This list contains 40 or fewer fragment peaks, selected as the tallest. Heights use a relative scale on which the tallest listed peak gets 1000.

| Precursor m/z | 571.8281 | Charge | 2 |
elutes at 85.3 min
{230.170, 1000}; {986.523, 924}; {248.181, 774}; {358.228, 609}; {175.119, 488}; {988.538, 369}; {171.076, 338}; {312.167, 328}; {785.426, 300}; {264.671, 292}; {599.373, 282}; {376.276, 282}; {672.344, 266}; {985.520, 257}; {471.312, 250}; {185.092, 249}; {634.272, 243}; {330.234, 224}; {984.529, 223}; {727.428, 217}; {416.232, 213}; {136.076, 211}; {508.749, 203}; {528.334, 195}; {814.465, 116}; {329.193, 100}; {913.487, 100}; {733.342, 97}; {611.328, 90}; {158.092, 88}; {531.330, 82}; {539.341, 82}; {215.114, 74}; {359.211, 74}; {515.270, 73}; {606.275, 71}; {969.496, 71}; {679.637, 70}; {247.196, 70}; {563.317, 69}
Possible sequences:
1. [TMT6plex]-QLGAQSPGR	near certain, 99%
Modifications: a TMT 6/10/11-plex tag on the N-terminus; Monoisotopic mass: 1141.6407 Da; Error: +0.9 ppm; Share of listed intensity explained: 46%; Bonds covered: 7 of 8; Observed mass: 1141.642 Da; Order taken from the database: P7-G8
Fragment matches: 230.170 tag ion, 358.228 b1, 175.119 y1, 312.167 y3-NH3, 785.426 y8, 599.373 b4, 672.344 y7, 471.312 b2, 330.234 a1, 727.428 b5, 528.334 b3, 814.465 b6, 329.193 y3, 158.092 y1-NH3, 215.114 y2-NH3, 563.317 precursor-NH3++

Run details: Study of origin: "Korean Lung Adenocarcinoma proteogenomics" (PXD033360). Sample organism: Homo sapiens. Cryo-pulverized tissue lysed in 8 M urea, reduced, alkylated, LysC/trypsin digested, TMT 10-plex labelled, high-pH reversed-phase fractionated (24 fractions), nanoLC C18 50 cm, 180 min gradient, Q Exactive DDA HCD. Conditions of this sample: material: lung tissue; clinical group: never-smoker lung adenocarcinoma without EGFR or ALK alteration; extract: tryptic peptides, high-pH reversed-phase fraction, global proteome; fraction: 13. Protease: trypsin. Precursors were fragmented using HCD; instrument: Q Exactive.